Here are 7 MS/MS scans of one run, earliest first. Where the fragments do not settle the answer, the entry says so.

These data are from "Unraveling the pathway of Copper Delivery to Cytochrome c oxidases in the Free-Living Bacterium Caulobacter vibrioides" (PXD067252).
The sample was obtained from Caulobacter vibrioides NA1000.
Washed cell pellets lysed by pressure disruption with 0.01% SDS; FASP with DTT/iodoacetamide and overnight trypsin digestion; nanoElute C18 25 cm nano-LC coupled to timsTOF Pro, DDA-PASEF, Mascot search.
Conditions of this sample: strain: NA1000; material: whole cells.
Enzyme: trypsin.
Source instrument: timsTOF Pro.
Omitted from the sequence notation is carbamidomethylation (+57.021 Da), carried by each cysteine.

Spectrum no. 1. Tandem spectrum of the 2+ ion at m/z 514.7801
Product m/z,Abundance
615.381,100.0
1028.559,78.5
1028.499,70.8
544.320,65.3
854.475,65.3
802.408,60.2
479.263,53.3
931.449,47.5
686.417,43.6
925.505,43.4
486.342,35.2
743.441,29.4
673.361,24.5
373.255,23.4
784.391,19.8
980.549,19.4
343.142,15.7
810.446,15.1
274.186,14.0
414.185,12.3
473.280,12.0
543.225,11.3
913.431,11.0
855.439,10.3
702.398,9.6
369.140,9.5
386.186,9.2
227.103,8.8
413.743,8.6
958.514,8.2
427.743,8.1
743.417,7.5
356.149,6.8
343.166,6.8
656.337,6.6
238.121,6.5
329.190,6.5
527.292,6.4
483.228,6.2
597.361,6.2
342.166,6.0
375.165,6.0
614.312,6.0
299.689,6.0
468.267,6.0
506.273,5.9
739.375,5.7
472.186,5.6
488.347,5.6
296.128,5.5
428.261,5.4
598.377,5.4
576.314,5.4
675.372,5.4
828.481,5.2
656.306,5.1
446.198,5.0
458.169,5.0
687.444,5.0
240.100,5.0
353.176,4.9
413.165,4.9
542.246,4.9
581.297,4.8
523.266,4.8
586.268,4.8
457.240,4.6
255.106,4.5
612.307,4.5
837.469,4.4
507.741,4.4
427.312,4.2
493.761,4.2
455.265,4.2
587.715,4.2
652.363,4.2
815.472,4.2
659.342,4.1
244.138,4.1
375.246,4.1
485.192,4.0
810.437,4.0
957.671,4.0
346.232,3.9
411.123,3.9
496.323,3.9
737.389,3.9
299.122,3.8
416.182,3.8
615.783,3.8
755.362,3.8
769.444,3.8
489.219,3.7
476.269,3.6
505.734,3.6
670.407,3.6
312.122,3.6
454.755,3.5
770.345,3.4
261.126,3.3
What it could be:
1. AMT(-18.01)GAEIVVR, 90%
Elemental formula: C44H77N13O13S | Mass error: -2.7 ppm | Protein's organism: Caulobacter vibrioides | Order not shown by the fragments: V9-R10
Peak assignments: {"y2": 274.186, "b4": 343.142, "y3": 373.255, "a5": 386.186, "y8 2+": 413.743, "b5": 414.185, "y9 2+": 479.263, "y4": 486.342, "precursor-NH3 2+": 506.273, "b6": 543.225, "y5-H2O": 597.361, "y5": 615.381, "b7": 656.306, "y6": 686.417, "y7": 743.441, "b8": 755.362, "precursor": 1028.559}

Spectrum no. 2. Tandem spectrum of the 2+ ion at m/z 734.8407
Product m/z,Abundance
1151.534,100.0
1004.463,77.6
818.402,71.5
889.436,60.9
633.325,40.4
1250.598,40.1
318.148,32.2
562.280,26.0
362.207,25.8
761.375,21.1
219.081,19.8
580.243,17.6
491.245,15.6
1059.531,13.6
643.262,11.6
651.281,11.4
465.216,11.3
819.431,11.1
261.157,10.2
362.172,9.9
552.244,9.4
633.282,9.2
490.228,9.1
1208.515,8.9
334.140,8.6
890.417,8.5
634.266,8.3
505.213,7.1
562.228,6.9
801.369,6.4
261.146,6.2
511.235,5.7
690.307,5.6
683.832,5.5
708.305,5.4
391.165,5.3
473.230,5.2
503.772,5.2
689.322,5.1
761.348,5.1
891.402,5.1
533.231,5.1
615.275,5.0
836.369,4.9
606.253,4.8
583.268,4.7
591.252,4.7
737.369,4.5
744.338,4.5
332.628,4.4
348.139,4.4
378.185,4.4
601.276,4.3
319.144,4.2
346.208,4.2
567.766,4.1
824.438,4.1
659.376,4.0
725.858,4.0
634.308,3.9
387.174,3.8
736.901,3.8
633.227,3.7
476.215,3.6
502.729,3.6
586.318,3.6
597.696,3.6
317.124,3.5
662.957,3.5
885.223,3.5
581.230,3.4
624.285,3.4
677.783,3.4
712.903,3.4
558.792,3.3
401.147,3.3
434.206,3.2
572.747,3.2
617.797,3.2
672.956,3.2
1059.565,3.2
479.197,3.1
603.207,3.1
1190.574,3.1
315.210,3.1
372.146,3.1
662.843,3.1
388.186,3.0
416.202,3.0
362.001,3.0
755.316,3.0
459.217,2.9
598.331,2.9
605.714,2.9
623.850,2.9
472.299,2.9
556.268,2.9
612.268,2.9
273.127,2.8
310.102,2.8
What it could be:
1. SMVFDAGQAAETGGK, 99%
Elemental formula: C61H97N17O23S | Mass error: +0.3 ppm | Protein's organism: Caulobacter vibrioides | Cleavage: one end was not made by the enzyme | Order not shown by the fragments: S1-M2, G13-K15
Peak assignments: {"b2": 219.081, "y3": 261.157, "b3": 318.148, "int FDA": 334.140, "int VFD": 362.172, "y4": 362.207, "int MVF": 378.185, "b4": 465.216, "y5-H2O": 473.230, "y5": 491.245, "y11 2+": 502.729, "a5": 552.244, "b5-H2O": 562.228, "y6": 562.280, "y12-NH3 2+": 567.766, "b5": 580.243, "b6-H2O": 633.282, "y7": 633.325, "b6": 651.281, "b7": 708.305, "y8-NH3": 744.338, "y8": 761.375, "y9-NH3": 801.369, "y9": 818.402, "b8": 836.369, "y10": 889.436, "y11": 1004.463, "y12": 1151.534, "b12": 1208.515, "y13": 1250.598}

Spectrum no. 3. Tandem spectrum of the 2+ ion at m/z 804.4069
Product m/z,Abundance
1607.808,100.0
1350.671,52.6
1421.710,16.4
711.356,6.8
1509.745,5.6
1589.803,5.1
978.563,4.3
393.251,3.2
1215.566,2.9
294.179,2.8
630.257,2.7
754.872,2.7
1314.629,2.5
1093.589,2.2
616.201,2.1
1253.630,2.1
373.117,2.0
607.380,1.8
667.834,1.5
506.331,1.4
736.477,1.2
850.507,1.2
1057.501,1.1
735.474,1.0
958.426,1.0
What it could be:
1. VSAPCDGADKTIVFK, 99%
Elemental formula: C70H114N18O23S | Mass error: -2.0 ppm | Protein's organism: Caulobacter vibrioides | Cleavage: one end was not made by the enzyme | Order not shown by the fragments: G7-A8, F14-K15
Peak assignments: {"y2": 294.179, "int PCD": 373.117, "y3": 393.251, "y4": 506.331, "y5": 607.380, "int PCDGAD": 616.201, "b6": 630.257, "y13 2+": 711.356, "y6": 735.474, "y14 2+": 754.872, "y7": 850.507, "y9": 978.563, "y10": 1093.589, "b12": 1215.566, "y11": 1253.630, "b13": 1314.629, "y12": 1350.671, "y13": 1421.710, "precursor": 1607.808}

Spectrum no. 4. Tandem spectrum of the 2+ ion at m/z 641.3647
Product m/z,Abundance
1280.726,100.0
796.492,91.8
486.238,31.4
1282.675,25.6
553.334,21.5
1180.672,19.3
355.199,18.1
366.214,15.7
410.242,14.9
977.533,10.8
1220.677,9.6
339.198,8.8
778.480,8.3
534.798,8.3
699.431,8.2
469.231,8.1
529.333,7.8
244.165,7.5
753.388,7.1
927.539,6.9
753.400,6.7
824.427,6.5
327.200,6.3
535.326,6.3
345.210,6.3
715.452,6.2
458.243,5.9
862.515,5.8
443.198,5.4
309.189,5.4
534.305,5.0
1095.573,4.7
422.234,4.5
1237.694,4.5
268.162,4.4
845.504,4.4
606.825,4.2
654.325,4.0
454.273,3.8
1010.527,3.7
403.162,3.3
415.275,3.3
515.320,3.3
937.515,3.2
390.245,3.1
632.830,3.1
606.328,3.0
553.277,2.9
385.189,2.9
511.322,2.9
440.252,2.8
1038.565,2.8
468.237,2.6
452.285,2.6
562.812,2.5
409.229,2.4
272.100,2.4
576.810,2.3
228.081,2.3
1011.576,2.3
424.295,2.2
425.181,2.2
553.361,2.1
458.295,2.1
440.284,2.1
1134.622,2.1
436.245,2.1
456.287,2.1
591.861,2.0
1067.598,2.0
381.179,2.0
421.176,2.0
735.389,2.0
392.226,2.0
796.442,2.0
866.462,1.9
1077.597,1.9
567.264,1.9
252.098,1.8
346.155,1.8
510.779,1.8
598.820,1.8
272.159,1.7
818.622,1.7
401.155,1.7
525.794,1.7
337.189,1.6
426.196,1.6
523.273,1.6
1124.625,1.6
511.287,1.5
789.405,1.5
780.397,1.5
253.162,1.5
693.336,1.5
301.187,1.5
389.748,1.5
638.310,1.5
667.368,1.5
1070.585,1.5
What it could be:
1. TLT(-18.01)GMPAVALTPK, 80%
2. T(-18.01)LTGMPAVALTPK, 10%
Protein's organism: Caulobacter vibrioides
Peak assignments (best match): {"y2": 244.165, "y3-H2O": 327.200, "b4-H2O": 337.189, "y3": 345.210, "b4": 355.199, "int LT(-18.01)GM": 385.189, "y8-H2O 2+": 389.748, "y4-H2O": 440.284, "int PAVAL": 452.285, "a5": 458.243, "y4": 458.295, "b5": 486.238, "y5-H2O": 511.322, "y11-NH3 2+": 525.794, "y5": 529.333, "y11 2+": 534.305, "int PAVALT": 553.334, "b7": 654.325, "y7": 699.431, "b8-H2O": 735.389, "b8": 753.400, "y8-H2O": 778.480, "a9": 796.442, "y8": 796.492, "b9": 824.427, "y9": 927.539, "b10": 937.515, "b11": 1038.565, "y11": 1067.598, "y12": 1180.672}

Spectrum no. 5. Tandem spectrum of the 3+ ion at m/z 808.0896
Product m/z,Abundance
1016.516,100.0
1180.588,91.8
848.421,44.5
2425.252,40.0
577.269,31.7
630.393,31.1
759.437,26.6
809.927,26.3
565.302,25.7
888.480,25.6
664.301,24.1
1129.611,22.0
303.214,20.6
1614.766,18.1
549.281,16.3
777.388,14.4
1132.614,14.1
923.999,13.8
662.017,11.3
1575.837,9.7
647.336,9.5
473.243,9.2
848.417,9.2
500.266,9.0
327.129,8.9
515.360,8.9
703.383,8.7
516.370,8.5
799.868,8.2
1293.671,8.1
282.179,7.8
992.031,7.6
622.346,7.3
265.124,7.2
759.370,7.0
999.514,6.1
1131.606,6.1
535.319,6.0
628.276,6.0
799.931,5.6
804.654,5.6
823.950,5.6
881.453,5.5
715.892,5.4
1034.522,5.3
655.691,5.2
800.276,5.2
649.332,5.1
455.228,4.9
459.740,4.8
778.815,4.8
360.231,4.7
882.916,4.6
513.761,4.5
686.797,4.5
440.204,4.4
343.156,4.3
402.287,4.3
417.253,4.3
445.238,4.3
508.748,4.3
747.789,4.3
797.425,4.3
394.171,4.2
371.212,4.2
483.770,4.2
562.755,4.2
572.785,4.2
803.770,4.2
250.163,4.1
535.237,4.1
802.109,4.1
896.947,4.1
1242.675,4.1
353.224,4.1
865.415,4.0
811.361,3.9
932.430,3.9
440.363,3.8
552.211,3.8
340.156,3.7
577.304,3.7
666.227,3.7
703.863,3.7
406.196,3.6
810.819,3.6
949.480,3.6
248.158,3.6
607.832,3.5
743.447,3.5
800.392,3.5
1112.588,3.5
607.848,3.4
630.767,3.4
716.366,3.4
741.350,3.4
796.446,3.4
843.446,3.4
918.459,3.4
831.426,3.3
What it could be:
1. (-18.01)-ENTLHSIAPALIYEEEDLVKR, 65%
Peak assignments: {"int IAP": 282.179, "y2": 303.214, "b3": 327.129, "y6-H2O 2+": 371.212, "y3": 402.287, "int IYE": 406.196, "b9 2+": 473.243, "y8-H2O 2+": 500.266, "y4": 515.360, "int IYEE": 535.237, "a5": 549.281, "b11 2+": 565.302, "b5": 577.269, "y5": 630.393, "y10 2+": 647.336, "b6": 664.301, "b13 2+": 703.383, "b7-H2O": 759.370, "y6": 759.437, "b7": 777.388, "b8": 848.421, "y7": 888.480, "b16 2+": 896.947, "y17 2+": 992.031, "y8-H2O": 999.514, "b10": 1016.516, "b11-NH3": 1112.588, "b11": 1129.611, "y9": 1180.588, "b12": 1242.675, "y10": 1293.671}

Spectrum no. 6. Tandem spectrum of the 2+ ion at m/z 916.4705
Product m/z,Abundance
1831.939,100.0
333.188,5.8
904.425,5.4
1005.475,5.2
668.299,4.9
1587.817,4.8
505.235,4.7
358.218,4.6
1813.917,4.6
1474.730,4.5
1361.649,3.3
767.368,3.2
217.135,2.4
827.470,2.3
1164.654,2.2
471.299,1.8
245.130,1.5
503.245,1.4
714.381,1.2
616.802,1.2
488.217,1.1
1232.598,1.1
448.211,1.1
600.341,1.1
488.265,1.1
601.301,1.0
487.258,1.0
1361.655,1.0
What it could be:
1. MLIIENLTHVYGN(+0.98)GTR, 99%
Elemental formula: C80H130N22O25S | Mass error: -1.8 ppm | Protein's organism: Caulobacter vibrioides | Order not shown by the fragments: M1-L2, G14-R16
Peak assignments: {"a2": 217.135, "b2": 245.130, "y3": 333.188, "b3": 358.218, "y4": 448.211, "b4": 471.299, "y5-NH3": 488.217, "y9 2+": 503.245, "y5": 505.235, "b5": 600.341, "y11 2+": 616.802, "y6": 668.299, "b6": 714.381, "y7": 767.368, "b7": 827.470, "y8": 904.425, "y9": 1005.475, "b10": 1164.654, "y11": 1232.598, "y12": 1361.649, "y13": 1474.730, "y14": 1587.817, "precursor": 1831.939}

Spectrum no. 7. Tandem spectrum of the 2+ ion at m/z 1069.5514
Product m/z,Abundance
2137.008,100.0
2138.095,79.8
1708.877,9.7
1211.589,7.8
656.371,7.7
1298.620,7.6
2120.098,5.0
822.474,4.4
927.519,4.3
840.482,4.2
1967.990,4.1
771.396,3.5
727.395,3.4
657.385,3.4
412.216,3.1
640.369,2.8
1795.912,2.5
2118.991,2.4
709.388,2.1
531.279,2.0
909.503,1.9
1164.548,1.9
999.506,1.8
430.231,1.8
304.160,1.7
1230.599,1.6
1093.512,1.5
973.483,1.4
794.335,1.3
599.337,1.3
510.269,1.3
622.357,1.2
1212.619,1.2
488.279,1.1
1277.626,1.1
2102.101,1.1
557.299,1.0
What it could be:
1. VAATSPLSLSPDDLDPAAIER, 99%
Elemental formula: C92H152N24O34 | Mass error: -0.9 ppm | Protein's organism: Caulobacter vibrioides | Cleavage: one end was not made by the enzyme | Order not shown by the fragments: V1-A2, A3-T4, P6-L7, P11-D12, D13-L14, P16-A17, A18-I19, E20-R21
Peak assignments: {"y2": 304.160, "b5-H2O": 412.216, "b5": 430.231, "y4": 488.279, "b7-H2O": 622.357, "b7": 640.369, "y6": 656.371, "b8-H2O": 709.388, "b8": 727.395, "y7": 771.396, "b9-H2O": 822.474, "b9": 840.482, "b10-H2O": 909.503, "b10": 927.519, "y9": 999.506, "y11": 1211.589, "y12": 1298.620, "y16": 1708.877, "y17": 1795.912, "y19": 1967.990, "precursor": 2138.095}